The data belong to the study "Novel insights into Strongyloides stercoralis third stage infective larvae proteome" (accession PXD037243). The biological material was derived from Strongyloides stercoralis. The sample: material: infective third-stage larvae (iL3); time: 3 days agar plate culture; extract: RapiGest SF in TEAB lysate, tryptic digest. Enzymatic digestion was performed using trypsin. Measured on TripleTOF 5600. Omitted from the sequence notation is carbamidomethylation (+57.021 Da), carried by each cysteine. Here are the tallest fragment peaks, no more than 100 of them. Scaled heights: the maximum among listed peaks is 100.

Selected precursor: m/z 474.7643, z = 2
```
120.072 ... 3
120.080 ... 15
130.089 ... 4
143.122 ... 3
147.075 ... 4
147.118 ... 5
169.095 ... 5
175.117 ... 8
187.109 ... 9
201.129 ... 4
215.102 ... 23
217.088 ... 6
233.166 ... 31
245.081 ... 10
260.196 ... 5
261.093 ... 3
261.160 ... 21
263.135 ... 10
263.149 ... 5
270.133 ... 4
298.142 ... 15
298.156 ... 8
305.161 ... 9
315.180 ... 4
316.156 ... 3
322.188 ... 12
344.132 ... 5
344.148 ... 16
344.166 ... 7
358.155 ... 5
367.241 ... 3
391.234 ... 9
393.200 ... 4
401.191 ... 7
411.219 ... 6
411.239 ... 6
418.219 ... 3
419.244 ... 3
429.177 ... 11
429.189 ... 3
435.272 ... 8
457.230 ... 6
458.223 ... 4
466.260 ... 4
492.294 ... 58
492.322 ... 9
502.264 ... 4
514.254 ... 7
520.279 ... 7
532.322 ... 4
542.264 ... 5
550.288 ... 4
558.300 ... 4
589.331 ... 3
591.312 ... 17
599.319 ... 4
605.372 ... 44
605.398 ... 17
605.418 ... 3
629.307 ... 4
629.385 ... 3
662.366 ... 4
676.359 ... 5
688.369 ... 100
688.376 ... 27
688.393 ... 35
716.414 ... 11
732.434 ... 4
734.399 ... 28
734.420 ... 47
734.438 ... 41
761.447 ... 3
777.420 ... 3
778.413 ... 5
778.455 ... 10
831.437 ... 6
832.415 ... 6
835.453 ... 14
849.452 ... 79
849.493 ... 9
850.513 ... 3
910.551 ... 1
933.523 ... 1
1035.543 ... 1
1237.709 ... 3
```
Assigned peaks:
m/z 175.117: y1
m/z 322.188: y2
m/z 435.272: y3
m/z 492.294: y4
m/z 605.372: y5
m/z 734.420: y6
m/z 849.452: y7
m/z 215.102: b2
m/z 344.148: b3
m/z 457.230: b4
m/z 514.254: b5
m/z 305.161: y2-NH3
m/z 716.414: y6-H2O
m/z 831.437: y7-H2O
m/z 832.415: y7-NH3
m/z 187.109: a2
m/z 316.156: a3
m/z 120.080: imm(F)
Peptide matches:
  VDELGLFR (very strong)
PTMs: none | Chemical formula: C43H69N11O13 | Theoretical neutral mass: 947.5076 Da | Mass error: +6.8 ppm | Cleavages seen: 7 of 7 | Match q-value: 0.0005 | Residues the ladder does not order: none